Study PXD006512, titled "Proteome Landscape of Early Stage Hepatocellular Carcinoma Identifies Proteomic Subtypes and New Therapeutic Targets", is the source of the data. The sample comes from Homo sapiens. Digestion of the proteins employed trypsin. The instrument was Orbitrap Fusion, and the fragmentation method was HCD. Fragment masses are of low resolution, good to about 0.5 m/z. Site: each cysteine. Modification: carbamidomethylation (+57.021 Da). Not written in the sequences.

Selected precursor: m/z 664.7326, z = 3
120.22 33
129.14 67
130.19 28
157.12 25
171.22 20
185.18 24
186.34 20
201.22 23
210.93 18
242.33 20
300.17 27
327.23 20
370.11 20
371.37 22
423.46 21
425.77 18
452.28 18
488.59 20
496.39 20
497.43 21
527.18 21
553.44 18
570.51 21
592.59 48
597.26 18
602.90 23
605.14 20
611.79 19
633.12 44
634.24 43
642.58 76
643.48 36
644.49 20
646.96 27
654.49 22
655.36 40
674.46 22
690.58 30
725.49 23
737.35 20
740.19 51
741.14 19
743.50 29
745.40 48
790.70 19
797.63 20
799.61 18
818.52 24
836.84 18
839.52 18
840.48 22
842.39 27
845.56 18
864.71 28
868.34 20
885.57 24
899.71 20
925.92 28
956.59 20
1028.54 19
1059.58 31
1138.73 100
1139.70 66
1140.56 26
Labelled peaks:
- y1-H2O, 129.14
- y6, 642.58
- y6 isotope, 643.48
- y13^2, 690.58
- y7-H2O, 725.49
- y14^2, 740.19
- y7, 743.50
- y16^2, 840.48
- y8, 842.39
- y18^2, 925.92
- y11, 1138.73
- y11 isotope, 1139.70
Proposed peptide: AAGNTVVIKPAQVTPLTALK
How sure: high, 99%
Modifications: none | Elemental formula: C90H158N24O26 | Calculated mass: 1991.1779 Da | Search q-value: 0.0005 | Species: Homo sapiens | Termini: one end was not made by the enzyme | Order taken from the database: G3-N4, T5-V6, I8-K9, P10-Q12, P15-K20